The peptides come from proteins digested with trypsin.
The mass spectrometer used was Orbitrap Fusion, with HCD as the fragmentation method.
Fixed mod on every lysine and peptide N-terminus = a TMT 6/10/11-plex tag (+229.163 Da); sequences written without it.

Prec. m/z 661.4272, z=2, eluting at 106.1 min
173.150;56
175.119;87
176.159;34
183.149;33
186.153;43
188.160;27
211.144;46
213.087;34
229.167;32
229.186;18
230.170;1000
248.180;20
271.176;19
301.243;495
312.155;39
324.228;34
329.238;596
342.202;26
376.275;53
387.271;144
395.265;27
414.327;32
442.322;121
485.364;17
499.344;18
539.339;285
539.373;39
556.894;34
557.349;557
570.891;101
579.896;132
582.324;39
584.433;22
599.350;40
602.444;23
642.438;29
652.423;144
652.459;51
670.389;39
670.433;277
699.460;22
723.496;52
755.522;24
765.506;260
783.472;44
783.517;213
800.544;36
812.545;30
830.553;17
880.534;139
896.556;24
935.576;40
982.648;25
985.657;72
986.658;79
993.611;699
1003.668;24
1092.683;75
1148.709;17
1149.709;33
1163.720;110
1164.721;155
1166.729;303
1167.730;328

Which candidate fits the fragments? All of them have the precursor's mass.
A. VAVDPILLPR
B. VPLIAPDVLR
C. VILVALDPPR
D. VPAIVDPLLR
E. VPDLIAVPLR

Candidate B. Matched fragment ions of the b and y series: 4 for A, 12 for B, 5 for C, 4 for D and 4 for E.

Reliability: very strong, 99%
Ion assignments: 175.119: y1 | 230.170: cleaved tag | 271.176: y2-NH3 | 301.243: a1 | 312.155: int. PDV | 324.228: int. PLI | 329.238: b1 | 387.271: y3 | 395.265: int. PLIA | 539.373: b3 | 582.324: y5-NH3 | 599.350: y5 | 652.423: precursor-H2O 2+ | 652.459: b4 | 670.389: y6 | 723.496: b5 | 783.472: y7 | 896.556: y8 | 935.576: b7 | 993.611: y9